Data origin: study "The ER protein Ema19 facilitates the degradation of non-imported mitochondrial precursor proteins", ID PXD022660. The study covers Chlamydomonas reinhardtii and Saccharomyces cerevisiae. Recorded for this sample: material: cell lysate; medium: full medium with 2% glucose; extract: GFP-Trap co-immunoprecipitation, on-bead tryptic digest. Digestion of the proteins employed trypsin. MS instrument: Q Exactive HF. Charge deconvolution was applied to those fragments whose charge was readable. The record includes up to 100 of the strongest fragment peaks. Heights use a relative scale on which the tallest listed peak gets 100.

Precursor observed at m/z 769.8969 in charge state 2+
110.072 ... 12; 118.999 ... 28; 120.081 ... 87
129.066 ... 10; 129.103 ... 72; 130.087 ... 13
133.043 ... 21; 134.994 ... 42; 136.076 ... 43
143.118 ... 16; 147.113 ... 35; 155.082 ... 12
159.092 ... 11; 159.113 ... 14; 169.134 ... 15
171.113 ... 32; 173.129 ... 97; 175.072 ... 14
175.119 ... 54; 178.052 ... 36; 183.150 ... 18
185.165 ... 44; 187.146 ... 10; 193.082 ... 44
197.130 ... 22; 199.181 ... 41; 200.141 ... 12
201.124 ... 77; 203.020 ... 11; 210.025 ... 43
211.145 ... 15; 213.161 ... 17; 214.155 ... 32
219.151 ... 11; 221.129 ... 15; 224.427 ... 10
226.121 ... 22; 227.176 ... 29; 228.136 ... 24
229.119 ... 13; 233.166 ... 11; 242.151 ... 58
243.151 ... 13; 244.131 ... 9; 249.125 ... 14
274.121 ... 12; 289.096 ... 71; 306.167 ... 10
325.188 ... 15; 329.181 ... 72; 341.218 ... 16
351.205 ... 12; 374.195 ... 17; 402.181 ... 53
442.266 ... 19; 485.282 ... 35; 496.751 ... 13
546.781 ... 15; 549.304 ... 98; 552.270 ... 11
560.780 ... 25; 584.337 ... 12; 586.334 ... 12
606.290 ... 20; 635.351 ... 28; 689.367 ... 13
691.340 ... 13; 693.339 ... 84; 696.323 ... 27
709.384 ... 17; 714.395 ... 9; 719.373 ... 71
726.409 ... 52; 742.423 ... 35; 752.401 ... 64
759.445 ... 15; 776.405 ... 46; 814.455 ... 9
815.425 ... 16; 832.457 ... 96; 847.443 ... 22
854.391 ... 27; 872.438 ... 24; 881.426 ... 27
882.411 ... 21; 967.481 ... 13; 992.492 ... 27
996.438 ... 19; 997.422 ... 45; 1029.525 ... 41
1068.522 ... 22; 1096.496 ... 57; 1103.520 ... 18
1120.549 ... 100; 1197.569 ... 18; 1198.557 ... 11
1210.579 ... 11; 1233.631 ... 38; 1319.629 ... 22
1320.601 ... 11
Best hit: FTNKDIIC[+57.0215]QIISS
Reliability: 99%
Modifications: carbamidomethylation on C8; Chemical formula: C67H111N17O22S; Theoretical neutral mass: 1537.7810 Da; Mass error: -1.2 ppm; Share of listed intensity explained: 24%; Backbone bonds with an ion: 8 of 12; Taxon: Saccharomyces cerevisiae; Neutral mass: 1537.779 Da; Peptide ends: one end was not made by the enzyme; Residues the ladder does not order: F1-T2, N3-D5
Explained peaks: 193.08 y2; 306.17 y3; 249.13 b2; 606.29 b5; 719.37 b6; 832.46 b7; 992.49 b8; 496.75 b8(2+); 1120.55 b9; 560.78 b9(2+); 1233.63 b10; 175.07 y2-18; 814.46 b7-18; 815.43 b7-17; 1103.52 b9-17; 552.27 b9-17(2+); 221.13 a2; 402.18 internal-IC[+57.0215]Q; 442.27 internal-QIIS; 120.08 F immonium; 133.04 C(cam) immonium